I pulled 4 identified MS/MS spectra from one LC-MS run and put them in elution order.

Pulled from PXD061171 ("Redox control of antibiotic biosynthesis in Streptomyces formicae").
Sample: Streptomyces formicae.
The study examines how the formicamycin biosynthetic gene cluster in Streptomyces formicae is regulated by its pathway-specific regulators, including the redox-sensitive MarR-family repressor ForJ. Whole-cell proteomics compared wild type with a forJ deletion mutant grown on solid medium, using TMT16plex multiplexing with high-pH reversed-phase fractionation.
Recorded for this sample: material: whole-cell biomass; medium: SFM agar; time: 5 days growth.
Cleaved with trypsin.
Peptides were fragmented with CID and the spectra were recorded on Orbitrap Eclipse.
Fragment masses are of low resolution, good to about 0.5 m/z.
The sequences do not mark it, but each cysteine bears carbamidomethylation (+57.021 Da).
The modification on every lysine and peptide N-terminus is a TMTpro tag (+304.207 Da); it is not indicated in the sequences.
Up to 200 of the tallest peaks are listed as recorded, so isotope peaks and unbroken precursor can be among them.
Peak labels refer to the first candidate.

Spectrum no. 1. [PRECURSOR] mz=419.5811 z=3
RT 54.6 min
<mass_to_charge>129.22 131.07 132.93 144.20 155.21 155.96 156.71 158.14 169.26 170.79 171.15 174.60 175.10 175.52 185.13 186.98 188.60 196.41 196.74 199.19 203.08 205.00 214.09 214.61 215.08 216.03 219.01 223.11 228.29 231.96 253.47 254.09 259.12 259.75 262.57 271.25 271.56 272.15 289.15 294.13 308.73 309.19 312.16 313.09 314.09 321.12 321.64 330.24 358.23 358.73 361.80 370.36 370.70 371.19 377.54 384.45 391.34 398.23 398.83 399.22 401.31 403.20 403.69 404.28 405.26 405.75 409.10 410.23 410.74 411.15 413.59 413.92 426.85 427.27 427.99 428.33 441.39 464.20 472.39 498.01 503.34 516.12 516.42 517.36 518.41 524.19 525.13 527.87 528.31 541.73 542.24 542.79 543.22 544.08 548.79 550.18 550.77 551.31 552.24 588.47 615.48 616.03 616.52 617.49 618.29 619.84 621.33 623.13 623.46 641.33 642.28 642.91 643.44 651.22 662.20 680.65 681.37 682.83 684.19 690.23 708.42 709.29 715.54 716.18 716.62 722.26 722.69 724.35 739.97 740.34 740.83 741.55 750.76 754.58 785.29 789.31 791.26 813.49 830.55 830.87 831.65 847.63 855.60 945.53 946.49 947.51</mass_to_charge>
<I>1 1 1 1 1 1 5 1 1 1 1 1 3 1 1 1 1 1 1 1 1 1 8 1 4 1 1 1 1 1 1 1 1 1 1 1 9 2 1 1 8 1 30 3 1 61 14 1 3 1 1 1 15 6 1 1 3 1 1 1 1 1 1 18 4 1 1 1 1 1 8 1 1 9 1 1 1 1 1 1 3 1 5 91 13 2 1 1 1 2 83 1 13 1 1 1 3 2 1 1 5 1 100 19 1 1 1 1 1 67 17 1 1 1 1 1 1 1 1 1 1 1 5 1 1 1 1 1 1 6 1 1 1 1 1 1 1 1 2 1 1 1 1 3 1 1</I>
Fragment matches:
* 175.10 = y1
* 312.16 = y2
* 156.71 = y2 2+
* 214.09 = y3 2+
* 542.24 = y4
* 271.56 = y4 2+
* 641.33 = y5
* 321.12 = y5 2+
* 740.34 = y6
* 370.70 = y6 2+
* 404.28 = b1
* 517.36 = b2
* 616.52 = b3
* 715.54 = b4
* 358.23 = b4 2+
* 830.55 = b5
* 945.53 = b6
* 541.73 = b7 2+
* 524.19 = y4-H2O
* 427.27 = y3 or y7 2+
* 413.59 = p-H2O 3+
* 405.26 = b1 M+1
* 518.41 = b2 M+1
* 525.13 = y4-H2O M+1
* 617.49 = b3 M+1
* 642.28 = y5 M+1
* 946.49 = b6 M+1
Best hit: VLVVDDHR - 99%
Modified residues: only the fixed ones
Mass error: +0.4 ppm
Cleavages seen: 7 of 7

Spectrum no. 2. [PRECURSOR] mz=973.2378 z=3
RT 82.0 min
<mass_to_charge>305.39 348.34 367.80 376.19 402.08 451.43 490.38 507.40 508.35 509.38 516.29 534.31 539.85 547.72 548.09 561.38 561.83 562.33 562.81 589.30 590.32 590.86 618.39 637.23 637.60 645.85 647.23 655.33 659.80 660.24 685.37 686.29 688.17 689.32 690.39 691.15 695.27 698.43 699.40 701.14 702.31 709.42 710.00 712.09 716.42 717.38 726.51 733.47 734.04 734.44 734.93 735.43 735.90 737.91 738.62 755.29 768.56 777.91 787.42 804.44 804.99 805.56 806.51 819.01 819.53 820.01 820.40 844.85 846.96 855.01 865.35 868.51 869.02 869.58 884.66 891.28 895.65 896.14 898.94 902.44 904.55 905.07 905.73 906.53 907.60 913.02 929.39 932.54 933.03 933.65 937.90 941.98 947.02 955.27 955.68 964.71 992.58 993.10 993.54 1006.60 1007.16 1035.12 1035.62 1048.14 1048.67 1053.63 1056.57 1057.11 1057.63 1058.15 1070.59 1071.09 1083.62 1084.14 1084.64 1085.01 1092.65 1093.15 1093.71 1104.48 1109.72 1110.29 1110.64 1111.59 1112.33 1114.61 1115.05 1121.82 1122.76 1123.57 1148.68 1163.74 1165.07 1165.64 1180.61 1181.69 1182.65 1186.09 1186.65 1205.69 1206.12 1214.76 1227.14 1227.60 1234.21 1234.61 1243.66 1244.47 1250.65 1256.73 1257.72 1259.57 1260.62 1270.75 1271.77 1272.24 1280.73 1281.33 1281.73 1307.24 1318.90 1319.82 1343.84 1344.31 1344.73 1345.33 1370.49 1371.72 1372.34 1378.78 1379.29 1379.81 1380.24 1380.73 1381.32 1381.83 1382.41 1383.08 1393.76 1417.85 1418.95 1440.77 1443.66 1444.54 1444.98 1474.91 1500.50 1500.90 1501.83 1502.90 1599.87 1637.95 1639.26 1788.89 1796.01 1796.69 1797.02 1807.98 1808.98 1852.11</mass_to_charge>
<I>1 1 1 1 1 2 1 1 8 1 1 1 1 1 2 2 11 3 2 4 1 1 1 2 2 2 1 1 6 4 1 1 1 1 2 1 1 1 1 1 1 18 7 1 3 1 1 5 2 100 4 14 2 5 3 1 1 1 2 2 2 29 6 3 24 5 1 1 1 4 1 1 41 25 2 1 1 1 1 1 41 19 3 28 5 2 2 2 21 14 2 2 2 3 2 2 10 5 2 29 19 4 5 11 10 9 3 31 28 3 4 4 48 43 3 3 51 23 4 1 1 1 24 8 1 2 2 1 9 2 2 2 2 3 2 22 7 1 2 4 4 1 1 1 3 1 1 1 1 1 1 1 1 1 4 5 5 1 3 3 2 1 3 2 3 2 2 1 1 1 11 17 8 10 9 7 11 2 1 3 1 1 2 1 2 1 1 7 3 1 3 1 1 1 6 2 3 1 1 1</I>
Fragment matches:
* 451.43 = y1
* 508.35 = y2
* 734.44 = y4
* 805.56 = y5
* 906.53 = y6
* 1053.63 = y7
* 1110.64 = y8
* 1181.69 = y9
* 1280.73 = y10
* 1500.90 = y12
* 1599.87 = y13
* 1796.01 = y15
* 1114.61 = y16 2+
* 1271.77 = y19 2+
* 589.30 = b3
* 690.39 = b4
* 1122.76 = b5
* 561.83 = b5 2+
* 1417.85 = b8
* 709.42 = b8 2+
* 819.53 = b10 2+
* 869.02 = b11 2+
* 904.55 = b12 2+
* 933.03 = b13 2+
* 1006.60 = b14 2+
* 1057.11 = b15 2+
* 1092.65 = b16 2+
* 1234.21 = b19 2+
* 716.42 = y4-H2O
* 1035.62 = y7-H2O
* 1048.14 = b15-H2O 2+
* 1083.62 = b16-H2O 2+
* 509.38 = y2 M+1
* 590.32 = b3 M+1
* 717.38 = y4-H2O M+1
* 806.51 = y5 M+1
* 907.60 = y6 M+1
* 1111.59 = y8 M+1
* 1123.57 = b5 M+1
* 1182.65 = y9 M+1
* 1418.95 = b8 M+1
* 1501.83 = y12 M+1
Best hit: ANVTKPVVGYVAGFTAPEGK - 99%
Modified residues: only the fixed ones
Mass error: +0.7 ppm
Cleavages seen: 15 of 19

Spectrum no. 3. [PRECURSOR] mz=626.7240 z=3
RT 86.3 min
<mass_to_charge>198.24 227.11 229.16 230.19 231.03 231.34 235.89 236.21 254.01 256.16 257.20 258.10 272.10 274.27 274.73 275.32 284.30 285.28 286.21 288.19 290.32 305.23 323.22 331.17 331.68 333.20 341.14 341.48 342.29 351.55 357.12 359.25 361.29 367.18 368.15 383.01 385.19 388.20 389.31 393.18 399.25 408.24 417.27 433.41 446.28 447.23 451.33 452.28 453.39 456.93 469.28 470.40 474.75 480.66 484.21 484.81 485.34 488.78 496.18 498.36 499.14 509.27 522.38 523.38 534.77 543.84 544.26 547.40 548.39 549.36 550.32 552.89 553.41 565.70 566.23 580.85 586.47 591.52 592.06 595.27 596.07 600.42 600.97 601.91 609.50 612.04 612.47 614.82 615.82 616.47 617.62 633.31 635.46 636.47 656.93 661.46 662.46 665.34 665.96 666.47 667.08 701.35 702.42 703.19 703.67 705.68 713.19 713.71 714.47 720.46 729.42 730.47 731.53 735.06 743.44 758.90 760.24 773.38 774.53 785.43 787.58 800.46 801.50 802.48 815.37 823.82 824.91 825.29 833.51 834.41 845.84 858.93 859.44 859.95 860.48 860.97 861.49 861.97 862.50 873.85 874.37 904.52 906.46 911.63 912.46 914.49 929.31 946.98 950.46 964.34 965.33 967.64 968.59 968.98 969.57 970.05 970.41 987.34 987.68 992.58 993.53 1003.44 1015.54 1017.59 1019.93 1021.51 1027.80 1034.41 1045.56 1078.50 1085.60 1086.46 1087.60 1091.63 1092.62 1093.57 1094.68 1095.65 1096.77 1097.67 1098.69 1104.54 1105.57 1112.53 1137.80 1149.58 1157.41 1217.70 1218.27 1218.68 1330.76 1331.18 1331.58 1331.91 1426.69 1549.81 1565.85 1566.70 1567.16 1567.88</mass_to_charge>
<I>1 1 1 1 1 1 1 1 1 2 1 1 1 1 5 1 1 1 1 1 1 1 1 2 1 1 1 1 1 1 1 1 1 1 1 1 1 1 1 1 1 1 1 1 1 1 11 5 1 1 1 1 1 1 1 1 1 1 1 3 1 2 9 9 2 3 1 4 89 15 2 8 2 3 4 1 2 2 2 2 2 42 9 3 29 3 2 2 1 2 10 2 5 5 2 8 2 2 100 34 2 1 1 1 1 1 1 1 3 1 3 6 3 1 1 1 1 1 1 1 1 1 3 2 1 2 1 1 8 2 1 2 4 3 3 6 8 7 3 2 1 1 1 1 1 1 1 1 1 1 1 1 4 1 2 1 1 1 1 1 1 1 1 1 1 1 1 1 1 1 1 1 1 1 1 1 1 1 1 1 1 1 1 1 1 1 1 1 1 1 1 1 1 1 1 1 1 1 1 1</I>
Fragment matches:
* 451.33 = y1
* 548.39 = y2
* 274.73 = y2 2+
* 661.46 = y3
* 331.17 = y3 2+
* 861.49 = y5
* 833.51 = b5
* 552.89 = b8 2+
* 609.50 = b9 2+
* 665.96 = b10 2+
* 543.84 = b8-H2O 2+
* 600.42 = b9-H2O 2+
* 549.36 = y2 M+1
* 662.46 = y3 M+1
* 834.41 = b5 M+1
Best hit: QSLSLPSSLLPK - 99%
Modified residues: only the fixed ones
Mass error: +1.0 ppm
Cleavages seen: 6 of 11

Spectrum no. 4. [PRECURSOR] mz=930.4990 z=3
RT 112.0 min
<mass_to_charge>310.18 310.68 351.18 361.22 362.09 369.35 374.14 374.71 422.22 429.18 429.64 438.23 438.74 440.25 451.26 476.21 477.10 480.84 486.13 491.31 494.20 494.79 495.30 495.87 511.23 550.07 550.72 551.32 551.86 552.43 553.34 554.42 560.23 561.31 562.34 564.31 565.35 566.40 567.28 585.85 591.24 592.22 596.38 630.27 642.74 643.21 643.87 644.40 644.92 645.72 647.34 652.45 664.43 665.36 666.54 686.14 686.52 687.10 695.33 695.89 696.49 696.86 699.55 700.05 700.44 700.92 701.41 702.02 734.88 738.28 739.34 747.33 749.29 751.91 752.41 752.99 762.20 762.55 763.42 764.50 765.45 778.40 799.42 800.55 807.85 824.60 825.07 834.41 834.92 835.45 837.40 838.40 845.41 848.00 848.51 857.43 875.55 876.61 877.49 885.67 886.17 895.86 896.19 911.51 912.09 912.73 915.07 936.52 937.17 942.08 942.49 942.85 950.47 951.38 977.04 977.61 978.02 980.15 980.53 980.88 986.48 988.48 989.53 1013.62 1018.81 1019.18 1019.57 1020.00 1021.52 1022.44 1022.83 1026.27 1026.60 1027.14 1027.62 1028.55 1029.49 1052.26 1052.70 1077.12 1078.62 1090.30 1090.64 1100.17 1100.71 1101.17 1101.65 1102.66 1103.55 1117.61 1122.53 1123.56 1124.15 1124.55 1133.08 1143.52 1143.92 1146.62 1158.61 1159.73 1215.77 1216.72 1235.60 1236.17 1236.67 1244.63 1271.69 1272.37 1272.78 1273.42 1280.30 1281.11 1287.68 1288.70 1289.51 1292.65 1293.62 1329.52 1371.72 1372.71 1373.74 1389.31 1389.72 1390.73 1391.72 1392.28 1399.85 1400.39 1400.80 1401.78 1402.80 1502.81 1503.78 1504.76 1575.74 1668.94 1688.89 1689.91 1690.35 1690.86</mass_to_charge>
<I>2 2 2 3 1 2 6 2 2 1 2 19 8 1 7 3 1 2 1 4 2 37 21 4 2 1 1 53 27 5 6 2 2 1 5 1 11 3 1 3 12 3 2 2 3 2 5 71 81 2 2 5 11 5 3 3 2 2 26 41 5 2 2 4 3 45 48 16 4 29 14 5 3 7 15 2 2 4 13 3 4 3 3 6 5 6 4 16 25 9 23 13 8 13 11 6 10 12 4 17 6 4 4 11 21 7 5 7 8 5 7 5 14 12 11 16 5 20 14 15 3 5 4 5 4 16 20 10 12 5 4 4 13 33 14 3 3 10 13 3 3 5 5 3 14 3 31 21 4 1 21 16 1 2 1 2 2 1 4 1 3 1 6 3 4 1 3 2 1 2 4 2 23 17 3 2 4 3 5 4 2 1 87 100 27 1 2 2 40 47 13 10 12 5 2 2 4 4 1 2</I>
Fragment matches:
* 361.22 = y3
* 476.21 = y4
* 591.24 = y5
* 738.28 = y6
* 837.40 = y7
* 950.47 = y8
* 1021.52 = y9
* 1122.53 = y10
* 1235.60 = y11
* 1292.65 = y12
* 1389.72 = y13
* 695.33 = y13 2+
* 1502.81 = y14
* 751.91 = y14 2+
* 1688.89 = y15
* 491.31 = b2
* 562.34 = b3
* 747.33 = b5
* 875.55 = b6
* 438.23 = b6 2+
* 988.48 = b7
* 494.79 = b7 2+
* 1101.65 = b8
* 551.32 = b8 2+
* 1287.68 = b9
* 644.40 = b9 2+
* 1400.80 = b10
* 700.92 = b10 2+
* 834.92 = b13 2+
* 977.04 = b16 2+
* 1026.60 = b17 2+
* 1100.17 = b18 2+
* 857.43 = b6-H2O
* 911.51 = b15-H2O 2+
* 592.22 = y5 M+1
* 739.34 = y6 M+1
* 838.40 = y7 M+1
* 1022.44 = y9 M+1
* 1102.66 = b8 M+1
* 1123.56 = y10 M+1
* 1288.70 = b9 M+1
* 1689.91 = y15 M+1
Best hit: ADAGQQLLWLPGITAIVFDDEGR - 99%
Modified residues: only the fixed ones
Mass error: +1.1 ppm
Cleavages seen: 18 of 22